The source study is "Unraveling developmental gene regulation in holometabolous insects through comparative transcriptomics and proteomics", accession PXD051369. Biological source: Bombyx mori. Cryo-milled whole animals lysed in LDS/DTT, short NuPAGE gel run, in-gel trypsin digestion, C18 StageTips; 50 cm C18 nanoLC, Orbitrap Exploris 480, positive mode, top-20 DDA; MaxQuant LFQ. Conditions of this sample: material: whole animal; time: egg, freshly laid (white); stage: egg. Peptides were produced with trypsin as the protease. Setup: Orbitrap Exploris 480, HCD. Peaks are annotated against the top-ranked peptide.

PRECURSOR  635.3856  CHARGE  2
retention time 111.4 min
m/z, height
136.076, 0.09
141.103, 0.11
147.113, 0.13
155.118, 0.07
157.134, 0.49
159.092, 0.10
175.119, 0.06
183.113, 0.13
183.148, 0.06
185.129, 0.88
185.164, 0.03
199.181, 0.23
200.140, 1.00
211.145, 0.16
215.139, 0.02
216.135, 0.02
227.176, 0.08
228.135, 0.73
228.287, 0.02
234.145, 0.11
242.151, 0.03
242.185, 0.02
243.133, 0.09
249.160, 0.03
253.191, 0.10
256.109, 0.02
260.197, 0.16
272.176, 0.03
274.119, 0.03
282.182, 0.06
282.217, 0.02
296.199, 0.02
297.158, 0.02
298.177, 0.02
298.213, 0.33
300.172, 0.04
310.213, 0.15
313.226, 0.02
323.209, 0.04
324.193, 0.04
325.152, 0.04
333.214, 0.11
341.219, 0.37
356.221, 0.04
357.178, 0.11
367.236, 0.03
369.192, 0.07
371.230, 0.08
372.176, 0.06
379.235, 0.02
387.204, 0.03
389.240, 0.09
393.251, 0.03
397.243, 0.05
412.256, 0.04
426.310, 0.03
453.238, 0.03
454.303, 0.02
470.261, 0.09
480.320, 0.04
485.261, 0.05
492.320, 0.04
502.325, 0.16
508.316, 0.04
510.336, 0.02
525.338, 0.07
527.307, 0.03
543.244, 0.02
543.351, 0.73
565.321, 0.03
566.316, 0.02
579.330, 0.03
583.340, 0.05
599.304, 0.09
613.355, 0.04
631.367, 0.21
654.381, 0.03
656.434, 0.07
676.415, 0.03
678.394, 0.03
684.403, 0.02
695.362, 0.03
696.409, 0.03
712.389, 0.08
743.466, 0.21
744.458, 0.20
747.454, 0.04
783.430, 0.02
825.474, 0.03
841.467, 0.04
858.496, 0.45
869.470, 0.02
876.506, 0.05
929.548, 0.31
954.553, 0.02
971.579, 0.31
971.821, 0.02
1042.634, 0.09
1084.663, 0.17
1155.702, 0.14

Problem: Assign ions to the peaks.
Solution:
200.140,a2+
228.135,b2+
543.351,y5+
341.219,b3+
929.548,y8+
743.466,y7+
310.213,internal PLV
147.113,y1+
234.145,y2+
333.214,y3+
159.092,imm W
1042.634,y9+
656.434,y6+
525.338,y5-H2O+
369.192,internal IWS-H2O
397.243,internal PLVS
324.193,b3-NH3+
323.209,b3-H2O+
387.204,internal IWS
272.176,y5++
313.226,a3+
298.177,internal SIP
216.135,y2-H2O+

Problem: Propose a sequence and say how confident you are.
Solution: NLIWSIPLVSK (0.90)